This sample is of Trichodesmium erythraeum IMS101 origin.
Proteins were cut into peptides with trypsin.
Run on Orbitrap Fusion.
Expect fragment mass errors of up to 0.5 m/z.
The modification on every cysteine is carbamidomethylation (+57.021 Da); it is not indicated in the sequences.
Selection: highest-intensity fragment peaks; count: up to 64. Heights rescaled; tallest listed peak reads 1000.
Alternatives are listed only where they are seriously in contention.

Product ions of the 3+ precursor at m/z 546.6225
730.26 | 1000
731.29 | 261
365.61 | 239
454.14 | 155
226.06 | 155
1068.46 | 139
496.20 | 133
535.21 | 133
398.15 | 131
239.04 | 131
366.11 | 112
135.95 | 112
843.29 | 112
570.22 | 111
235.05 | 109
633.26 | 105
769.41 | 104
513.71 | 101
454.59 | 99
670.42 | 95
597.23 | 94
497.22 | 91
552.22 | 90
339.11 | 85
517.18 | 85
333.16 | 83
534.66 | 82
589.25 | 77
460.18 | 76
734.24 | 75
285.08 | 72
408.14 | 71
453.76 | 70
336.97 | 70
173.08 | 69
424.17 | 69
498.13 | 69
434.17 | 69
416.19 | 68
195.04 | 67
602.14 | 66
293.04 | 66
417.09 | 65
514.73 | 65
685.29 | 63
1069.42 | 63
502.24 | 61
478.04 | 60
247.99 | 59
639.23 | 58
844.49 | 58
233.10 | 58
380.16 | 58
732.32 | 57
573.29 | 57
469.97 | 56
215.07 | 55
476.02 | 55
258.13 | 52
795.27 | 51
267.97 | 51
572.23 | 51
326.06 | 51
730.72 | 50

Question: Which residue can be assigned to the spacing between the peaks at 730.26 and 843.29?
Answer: The distance between the peaks is 113.03, which fits the residue mass of leucine or isoleucine (L/I), 113.08.

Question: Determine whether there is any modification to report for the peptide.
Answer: No, there is none to report.

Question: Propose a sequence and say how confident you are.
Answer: IFHTAPQIPHYGTR (confident)

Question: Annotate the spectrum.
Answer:
* 333.16 = y3
* 496.20 = y4
* 633.26 = y5
* 730.26 = y6
* 365.61 = y6++
* 843.29 = y7
* 1068.46 = y9
* 535.21 = y9++
* 795.27 = b7
* 454.59 = b8++
* 258.13 = y2-H2O
* 380.16 = b3-H2O
* 552.22 = b5-H2O
* 233.10 = a2
* 398.15 = b3 or b7++
* 570.22 = b5 or y10++
* 135.95 = immonium Y
* 844.49 = y7 isotope
* 1069.42 = y9 isotope

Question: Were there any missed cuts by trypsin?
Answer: None present.

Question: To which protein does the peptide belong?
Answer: Methionine aminopeptidase (map, Q119F6), residues 178 to 191.

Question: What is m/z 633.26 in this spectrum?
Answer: m/z 633.26: y5, the last 5 residues (HYGTR), charge 1+.